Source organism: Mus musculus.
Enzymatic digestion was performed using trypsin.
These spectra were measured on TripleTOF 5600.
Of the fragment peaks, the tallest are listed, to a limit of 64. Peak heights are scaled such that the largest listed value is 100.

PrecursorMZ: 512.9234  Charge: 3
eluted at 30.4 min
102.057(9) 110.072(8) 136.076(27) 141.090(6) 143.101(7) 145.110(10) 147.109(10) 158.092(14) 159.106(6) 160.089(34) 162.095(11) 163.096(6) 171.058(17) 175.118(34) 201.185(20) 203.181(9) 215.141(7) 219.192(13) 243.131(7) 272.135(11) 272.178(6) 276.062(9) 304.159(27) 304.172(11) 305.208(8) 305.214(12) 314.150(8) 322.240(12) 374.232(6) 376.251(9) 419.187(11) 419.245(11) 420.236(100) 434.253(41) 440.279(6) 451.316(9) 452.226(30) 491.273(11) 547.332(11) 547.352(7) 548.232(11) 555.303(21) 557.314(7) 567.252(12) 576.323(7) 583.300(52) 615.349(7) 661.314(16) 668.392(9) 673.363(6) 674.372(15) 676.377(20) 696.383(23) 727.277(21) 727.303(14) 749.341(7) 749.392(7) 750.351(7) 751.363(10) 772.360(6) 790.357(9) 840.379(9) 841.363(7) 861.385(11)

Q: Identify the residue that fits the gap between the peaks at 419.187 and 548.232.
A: Observed 129.045, residue mass 129.043, matched to glutamate (E).

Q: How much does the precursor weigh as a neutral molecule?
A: Neutral mass: 1535.748 Da; formula: (m/z − 1.00728) × 3.

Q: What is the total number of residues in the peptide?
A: Residue count: 10.

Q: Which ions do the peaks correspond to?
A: 158.092 (y1-NH3) | 175.118 (y1) | 304.159 (y2) | 305.214 (whole tag) | 419.187 (y3) | 434.253 (b1) | 547.332 (b2) | 548.232 (y4) | 661.314 (y5) | 676.377 (b3) | 790.357 (y6) | 861.385 (y7)

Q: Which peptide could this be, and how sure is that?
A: (itraq8)-ELEAELEDER 99%

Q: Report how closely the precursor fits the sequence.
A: Theory gives m/z 512.9280; the error is then -9.0 ppm.

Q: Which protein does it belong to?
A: Myosin-10 (Myh10, Q61879), residues 1600 to 1609.

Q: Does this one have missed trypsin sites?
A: None.